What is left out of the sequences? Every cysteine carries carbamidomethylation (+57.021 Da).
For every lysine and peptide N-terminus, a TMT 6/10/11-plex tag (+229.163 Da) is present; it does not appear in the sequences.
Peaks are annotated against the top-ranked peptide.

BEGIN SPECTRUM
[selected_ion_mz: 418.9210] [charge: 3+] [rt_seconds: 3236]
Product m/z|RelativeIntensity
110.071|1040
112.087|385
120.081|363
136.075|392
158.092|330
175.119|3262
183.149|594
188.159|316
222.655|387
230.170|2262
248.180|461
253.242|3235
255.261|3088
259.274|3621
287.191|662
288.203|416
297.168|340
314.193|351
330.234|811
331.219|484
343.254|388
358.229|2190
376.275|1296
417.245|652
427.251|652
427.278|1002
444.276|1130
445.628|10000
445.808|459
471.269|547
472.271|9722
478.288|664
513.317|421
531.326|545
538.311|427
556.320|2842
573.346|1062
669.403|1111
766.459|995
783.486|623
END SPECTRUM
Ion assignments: 175.119 -> y1, 331.219 -> y2, 222.655 -> y3^2+, 573.346 -> y4, 783.486 -> y6, 287.191 -> b1, 358.229 -> b2, 472.271 -> b3, 158.092 -> y1-17, 314.193 -> y2-17, 427.278 -> y3-17, 556.320 -> y4-17, 669.403 -> y5-17, 766.459 -> y6-17, 330.234 -> a2, 444.276 -> a3, 112.087 -> Imm-R-17, 230.170 -> cleaved tag
Best match: GANPIEIRR
ID confidence: high
Other candidates: n/a
Mass error: +0.4 ppm
Bond coverage: 7 of 8
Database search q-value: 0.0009
Taxon: Mytilus galloprovincialis
Neutral mass: 1253.741 Da

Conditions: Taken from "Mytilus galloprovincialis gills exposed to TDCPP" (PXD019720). The sample is from Mytilus galloprovincialis. Conditions of this sample: run type: fraction series; material: gills; mixed conditions: control, solvent control (acetone) and TDCPP 10 µg/L at 7 and 28 days; extract: high pH reversed-phase peptide fraction; fraction: fraction 5. Proteins were proteolysed with trypsin. The mass spectrometer used for acquisition was LTQ Orbitrap Elite.